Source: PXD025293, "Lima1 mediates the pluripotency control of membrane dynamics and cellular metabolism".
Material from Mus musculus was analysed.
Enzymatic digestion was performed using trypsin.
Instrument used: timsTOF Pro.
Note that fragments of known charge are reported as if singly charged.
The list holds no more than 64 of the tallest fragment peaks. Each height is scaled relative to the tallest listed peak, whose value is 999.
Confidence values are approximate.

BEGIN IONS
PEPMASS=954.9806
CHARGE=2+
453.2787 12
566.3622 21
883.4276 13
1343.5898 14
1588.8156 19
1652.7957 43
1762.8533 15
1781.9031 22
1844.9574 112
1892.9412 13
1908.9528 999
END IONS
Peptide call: AGKPVIC[Carbamidomethyl]ATQM[Oxidation]LESM[Oxidation]IK, 0.90
Modified residues: carbamidomethylation on C7, oxidation on M11 and oxidation on M15
Chemical formula: C80H141N21O26S3
Cleavages seen: 5 of 16
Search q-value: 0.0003
From protein: Pyruvate kinase PKM (Pkm, P52480)
Protein's organism: Mus musculus
Precursor neutral mass: 1907.947 Da
Order not shown by the fragments: A1-K3, P4-V5, C7-Q10, M11-I16
Peak annotations: precursor = 1908.9528 | y14 = 1652.7957 | b6 = 566.3622 | b16 = 1762.8533 | y11 = 1343.5898 | y7 = 883.4276 | b5 = 453.2787